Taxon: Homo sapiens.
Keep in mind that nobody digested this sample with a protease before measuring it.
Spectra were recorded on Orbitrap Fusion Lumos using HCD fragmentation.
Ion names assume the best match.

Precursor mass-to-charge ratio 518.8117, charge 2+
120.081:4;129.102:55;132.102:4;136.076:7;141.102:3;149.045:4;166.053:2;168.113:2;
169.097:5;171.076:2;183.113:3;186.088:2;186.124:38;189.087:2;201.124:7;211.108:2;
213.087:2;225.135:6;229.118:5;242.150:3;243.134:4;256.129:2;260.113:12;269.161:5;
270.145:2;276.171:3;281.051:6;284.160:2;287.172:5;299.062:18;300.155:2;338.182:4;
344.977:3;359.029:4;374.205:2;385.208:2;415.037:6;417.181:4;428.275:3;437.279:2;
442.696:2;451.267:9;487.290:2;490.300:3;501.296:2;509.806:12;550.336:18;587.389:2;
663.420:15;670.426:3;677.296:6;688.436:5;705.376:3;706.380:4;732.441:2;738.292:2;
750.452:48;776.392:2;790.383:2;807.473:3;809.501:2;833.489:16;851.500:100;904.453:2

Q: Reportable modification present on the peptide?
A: No, none.

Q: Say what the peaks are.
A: {"338.182": "y2", "451.267": "y3", "550.336": "y4", "663.420": "y5", "750.452": "y6", "851.500": "y7", "490.300": "y8^2", "186.124": "b2", "287.172": "b3", "374.205": "b4", "487.290": "b5", "428.275": "b8^2", "732.441": "y6-H2O", "833.489": "y7-H2O", "168.113": "b2-H2O", "169.097": "b2-NH3", "269.161": "b3-H2O", "270.145": "b3-NH3", "509.806": "precursor-H2O^2", "171.076": "internal TS-H2O", "183.113": "internal SL-H2O", "189.087": "internal TS", "201.124": "internal SL", "136.076": "imm. Y"}

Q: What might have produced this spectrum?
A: GKTSLVLRY
Confidence: high

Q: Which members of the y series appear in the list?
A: y2, y3, y4, y5, y6, y7 and y8.

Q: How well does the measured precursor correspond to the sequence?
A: m/z (calc) = 518.8111; error = +1.1 ppm.

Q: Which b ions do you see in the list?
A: b2, b3, b4, b5 and b8.

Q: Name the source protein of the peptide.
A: Ras-related protein Rab-21 (RAB21, Q9UL25), residues 31 to 39.